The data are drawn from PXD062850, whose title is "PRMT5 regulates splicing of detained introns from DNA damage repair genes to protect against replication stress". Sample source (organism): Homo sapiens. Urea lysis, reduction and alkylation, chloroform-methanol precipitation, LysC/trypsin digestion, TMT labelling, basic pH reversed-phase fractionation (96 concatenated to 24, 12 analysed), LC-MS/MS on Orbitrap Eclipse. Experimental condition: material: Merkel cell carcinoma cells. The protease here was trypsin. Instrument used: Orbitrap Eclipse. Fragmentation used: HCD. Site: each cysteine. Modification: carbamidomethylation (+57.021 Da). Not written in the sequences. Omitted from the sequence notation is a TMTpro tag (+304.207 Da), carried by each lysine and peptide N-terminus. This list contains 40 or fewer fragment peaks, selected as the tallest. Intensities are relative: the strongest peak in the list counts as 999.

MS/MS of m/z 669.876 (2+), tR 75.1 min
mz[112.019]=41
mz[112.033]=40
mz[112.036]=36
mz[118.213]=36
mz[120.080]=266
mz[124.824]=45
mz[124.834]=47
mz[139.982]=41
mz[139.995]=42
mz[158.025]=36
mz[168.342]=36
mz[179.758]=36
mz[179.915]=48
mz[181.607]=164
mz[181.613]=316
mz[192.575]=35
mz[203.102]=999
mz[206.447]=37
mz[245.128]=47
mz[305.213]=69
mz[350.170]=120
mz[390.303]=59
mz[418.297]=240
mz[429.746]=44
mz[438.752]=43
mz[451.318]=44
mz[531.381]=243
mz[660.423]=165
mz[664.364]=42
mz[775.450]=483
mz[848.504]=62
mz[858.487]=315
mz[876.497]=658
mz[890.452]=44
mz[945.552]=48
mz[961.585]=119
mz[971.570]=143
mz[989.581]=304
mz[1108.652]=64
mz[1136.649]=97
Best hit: LLEDTLFPS (99%)
Elemental formula: C56[13C]7H100N10[15N]2O19 | Monoisotopic mass: 1337.7403 Da | Cleavages seen: 7 of 8 | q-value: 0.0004 | Protein match: Chromosome alignment-maintaining phosphoprotein 1 (CHAMP1, Q96JM3) | Residues: 607-615 | Organism: Homo sapiens | Precursor neutral mass: 1337.737 Da | Peptide ends: one end was not made by the enzyme | Residues the ladder does not order: P8-S9
Interpreted peaks: {"y2": 203.102, "y3": 350.170, "b1": 418.297, "b2": 531.381, "b3": 660.423, "b4": 775.450, "b5": 876.497, "b6": 989.581, "b7": 1136.649, "b5-H2O": 858.487, "b6-H2O": 971.570, "a1": 390.303, "a5": 848.504, "a6": 961.585, "a7": 1108.652, "FP internal": 245.128, "imm F": 120.080, "cleaved tag": 305.213}